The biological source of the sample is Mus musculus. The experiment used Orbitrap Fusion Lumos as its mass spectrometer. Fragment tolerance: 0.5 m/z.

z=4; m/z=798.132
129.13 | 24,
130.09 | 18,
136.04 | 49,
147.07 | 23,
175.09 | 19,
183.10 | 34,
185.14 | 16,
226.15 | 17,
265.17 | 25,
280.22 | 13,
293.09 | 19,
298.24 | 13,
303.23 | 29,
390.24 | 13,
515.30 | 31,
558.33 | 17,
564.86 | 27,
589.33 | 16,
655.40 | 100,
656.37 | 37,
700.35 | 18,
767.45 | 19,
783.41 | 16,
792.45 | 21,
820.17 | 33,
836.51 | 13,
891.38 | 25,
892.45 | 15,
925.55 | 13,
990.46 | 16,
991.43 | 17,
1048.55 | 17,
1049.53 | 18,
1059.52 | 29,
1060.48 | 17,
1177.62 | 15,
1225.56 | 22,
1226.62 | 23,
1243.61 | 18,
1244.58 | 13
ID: no confident match
Observed mass: 3188.499 Da